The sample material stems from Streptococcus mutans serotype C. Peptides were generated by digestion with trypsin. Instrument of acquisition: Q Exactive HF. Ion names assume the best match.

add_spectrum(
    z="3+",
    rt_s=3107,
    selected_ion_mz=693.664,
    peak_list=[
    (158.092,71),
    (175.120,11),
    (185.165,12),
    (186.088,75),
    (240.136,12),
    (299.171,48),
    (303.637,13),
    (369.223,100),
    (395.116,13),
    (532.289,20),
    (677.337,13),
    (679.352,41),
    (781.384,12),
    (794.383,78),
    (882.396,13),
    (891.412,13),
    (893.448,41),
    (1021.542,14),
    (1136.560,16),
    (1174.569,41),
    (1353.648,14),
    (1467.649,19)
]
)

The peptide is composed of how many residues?
It contains 18 residues.

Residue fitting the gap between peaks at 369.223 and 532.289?
Delta = 163.066; match: tyrosine (Y) (residue mass 163.063).

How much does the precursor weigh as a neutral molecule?
2077.970 Da. Working: subtract the proton mass 1.00728 from the m/z, then multiply by 3.

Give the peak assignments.
175.120 y1+, 369.223 y3+, 532.289 y4+, 679.352 y5+, 794.383 y6+, 893.448 y7+, 1021.542 y8+, 1136.560 y9+, 1467.649 y12+, 186.088 b2+, 299.171 b3+, 882.396 y15-NH3++, 158.092 a2+

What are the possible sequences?
NAIANQDTDDKVDFYPPR, 0.99

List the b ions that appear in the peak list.
b2 and b3.